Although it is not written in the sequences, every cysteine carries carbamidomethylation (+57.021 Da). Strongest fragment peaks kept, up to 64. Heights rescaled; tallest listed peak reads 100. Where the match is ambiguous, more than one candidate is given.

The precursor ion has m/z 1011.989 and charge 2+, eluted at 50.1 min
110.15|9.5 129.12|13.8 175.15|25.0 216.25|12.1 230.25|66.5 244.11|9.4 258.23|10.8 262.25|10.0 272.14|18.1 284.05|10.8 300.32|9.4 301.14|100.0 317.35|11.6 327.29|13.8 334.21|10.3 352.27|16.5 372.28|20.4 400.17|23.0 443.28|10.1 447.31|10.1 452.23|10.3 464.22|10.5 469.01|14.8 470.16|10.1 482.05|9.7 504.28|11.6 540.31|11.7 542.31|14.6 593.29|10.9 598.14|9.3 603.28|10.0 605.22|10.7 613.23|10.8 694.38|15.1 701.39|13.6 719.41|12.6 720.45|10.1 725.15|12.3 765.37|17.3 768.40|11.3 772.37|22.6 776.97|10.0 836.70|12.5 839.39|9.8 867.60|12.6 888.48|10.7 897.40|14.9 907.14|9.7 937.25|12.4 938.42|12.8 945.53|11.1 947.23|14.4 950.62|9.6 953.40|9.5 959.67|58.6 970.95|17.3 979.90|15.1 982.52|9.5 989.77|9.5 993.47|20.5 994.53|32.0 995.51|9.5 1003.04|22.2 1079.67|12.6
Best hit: TQAVSQQDLDTAATEM[Oxidation]AVK
Probability correct: 99%
Modifications: oxidation on M16
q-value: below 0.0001
Precursor neutral mass: 2021.963 Da
Explained peaks: 317.35 y3, 464.22 y4, 593.29 y5, 694.38 y6, 765.37 y7, 897.40 y17++, 230.25 b2, 301.14 b3, 400.17 b4, 129.12 y1-H2O, 284.05 b3-NH3, 372.28 a4, 1003.04 precursor-H2O++

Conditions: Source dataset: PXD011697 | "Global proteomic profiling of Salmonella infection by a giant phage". The analysed material came from Salmonella phage SPN3US. Protease: trypsin. The spectra were recorded on Orbitrap Fusion Lumos. Low-resolution MS/MS; allow 0.5 m/z on fragment masses.